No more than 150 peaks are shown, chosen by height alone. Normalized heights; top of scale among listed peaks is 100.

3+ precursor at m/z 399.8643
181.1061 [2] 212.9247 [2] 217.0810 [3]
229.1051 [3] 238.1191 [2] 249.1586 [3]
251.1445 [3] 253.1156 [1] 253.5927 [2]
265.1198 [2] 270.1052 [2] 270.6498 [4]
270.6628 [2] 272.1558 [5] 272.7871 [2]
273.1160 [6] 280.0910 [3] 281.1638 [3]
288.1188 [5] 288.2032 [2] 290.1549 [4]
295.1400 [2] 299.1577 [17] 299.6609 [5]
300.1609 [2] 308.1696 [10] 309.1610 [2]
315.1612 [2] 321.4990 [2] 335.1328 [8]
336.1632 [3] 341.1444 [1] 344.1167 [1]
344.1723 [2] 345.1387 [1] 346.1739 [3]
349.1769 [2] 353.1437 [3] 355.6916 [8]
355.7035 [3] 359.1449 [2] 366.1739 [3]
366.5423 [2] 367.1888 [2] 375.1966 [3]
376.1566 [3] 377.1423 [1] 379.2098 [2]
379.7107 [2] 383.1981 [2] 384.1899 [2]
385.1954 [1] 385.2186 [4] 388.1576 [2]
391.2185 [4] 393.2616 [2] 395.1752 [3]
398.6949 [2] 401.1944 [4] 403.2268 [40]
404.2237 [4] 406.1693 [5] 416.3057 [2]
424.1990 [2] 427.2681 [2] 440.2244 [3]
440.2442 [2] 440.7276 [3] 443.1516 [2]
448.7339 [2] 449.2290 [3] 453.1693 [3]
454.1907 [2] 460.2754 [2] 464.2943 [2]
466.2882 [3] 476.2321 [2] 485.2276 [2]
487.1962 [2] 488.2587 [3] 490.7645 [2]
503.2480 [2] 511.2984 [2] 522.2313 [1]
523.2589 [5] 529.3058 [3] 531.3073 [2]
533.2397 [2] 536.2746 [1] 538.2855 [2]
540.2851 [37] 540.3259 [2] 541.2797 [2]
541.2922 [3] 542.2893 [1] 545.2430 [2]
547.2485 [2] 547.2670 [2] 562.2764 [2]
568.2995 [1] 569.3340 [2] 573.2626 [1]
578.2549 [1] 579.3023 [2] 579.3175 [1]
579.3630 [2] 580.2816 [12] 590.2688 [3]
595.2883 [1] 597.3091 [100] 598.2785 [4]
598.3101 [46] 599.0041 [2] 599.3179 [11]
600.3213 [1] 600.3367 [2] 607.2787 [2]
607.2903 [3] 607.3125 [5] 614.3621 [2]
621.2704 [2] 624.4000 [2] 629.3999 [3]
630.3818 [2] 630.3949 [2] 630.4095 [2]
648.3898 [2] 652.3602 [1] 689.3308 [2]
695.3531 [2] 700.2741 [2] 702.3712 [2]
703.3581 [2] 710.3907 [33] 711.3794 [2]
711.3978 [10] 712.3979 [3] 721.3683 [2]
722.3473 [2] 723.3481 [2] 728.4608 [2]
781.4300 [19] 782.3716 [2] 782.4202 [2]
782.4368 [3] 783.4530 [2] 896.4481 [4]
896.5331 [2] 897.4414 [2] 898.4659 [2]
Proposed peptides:
1) EATDAIGHLDR - very strong
Modifications: none | Molecular formula: C49H80N16O19 | Monoisotopic mass: 1196.5786 Da | Precursor mass error: -6.2 ppm | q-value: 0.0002 | Taxon: Homo sapiens | Measured neutral mass: 1196.571 Da
Interpreted peaks: 403.2268 [y3+]; 540.2851 [y4+]; 270.6498 [y4++]; 597.3091 [y5+]; 299.1577 [y5++]; 710.3907 [y6+]; 355.7035 [y6++]; 781.4300 [y7+]; 391.2185 [y7++]; 896.4481 [y8+]; 448.7339 [y8++]; 273.1160 [y2-NH3+]; 385.2186 [y3-H2O+]; 523.2589 [y4-NH3+]; 579.3023 [y5-H2O+]; 580.2816 [y5-NH3+]; 290.1549 [y5-H2O++]; 440.2244 [y8-NH3++]; 217.0810 [internal TD]; 288.1188 [internal ATD]; 308.1696 [internal IGH]; 366.1739 [internal HLD]; 379.2098 [internal AIGH]; 299.6609 [y5++ iso1]; 300.1609 [y5++ iso2]; 440.7276 [y8-NH3++ iso1]; 541.2922 [y4+ iso1]; 598.3101 [y5+ iso1]; 599.3179 [y5+ iso2]; 600.3213 [y5+ iso3]; 711.3978 [y6+ iso1]; 712.3979 [y6+ iso2]; 782.4368 [y7+ iso1]

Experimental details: Species sampled: Homo sapiens. Recorded for this sample: strain: FreeStyle 293-F; material: cells; treatment: vehicle (DMSO); time: 10 min. Enzyme used for proteolysis: trypsin.